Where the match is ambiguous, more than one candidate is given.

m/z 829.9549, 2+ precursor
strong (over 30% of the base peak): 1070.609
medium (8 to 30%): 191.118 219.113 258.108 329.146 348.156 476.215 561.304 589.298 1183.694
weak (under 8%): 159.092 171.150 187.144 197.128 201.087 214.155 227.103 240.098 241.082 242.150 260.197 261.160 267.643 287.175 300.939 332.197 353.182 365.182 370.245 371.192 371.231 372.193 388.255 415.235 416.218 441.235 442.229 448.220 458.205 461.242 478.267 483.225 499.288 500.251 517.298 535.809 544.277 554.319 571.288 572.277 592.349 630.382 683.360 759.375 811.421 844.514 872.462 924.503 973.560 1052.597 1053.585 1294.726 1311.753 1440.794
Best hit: FAEQLPEK(hib)IEQIK, probability 0.90
Chemical formula: C76H123N17O24 | Monoisotopic mass: 1657.8927 Da | Precursor error: +1.5 ppm | Bonds covered: 10 of 12 | Measured neutral mass: 1657.895 Da
Labelled peaks:
a2: 191.118
int AE: 201.087
int QL-CO: 214.155
b2: 219.113
int PE: 227.103
int EQ-H2O: 240.098
int QL: 242.150
int EQ: 258.108
y2: 260.197
int AEQ: 329.146
b3: 348.156
int EQL-H2O: 353.182
y3-H2O: 370.245
int EQL: 371.192
y3-NH3: 371.231
y3: 388.255
int PEK(hib): 441.235
int AEQL: 442.229
a4: 448.220
b4-H2O: 458.205
b4: 476.215
y4-H2O: 499.288
y4: 517.298
y8^2+: 535.809
int LPEK(hib): 554.319
a5: 561.304
b5-H2O: 571.288
b5-NH3: 572.277
b5: 589.298
y9^2+: 592.349
y5: 630.382
int PEK(hib)IE: 683.360
int PEK(hib)IEQ: 811.421
y6: 844.514
y7: 973.560
y8-H2O: 1052.597
y8-NH3: 1053.585
y8: 1070.609
y9: 1183.694
y10-NH3: 1294.726
y10: 1311.753
y11: 1440.794

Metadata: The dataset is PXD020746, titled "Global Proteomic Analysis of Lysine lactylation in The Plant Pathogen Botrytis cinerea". Experimental condition: organism: Botrytis cinerea; strain: B05.10; material: mycelium; genotype: wild type; medium: YEPD; extract: anti-lactyllysine enriched tryptic peptides. Enzymatic digestion was performed using trypsin. Measured on Q Exactive HF (HCD).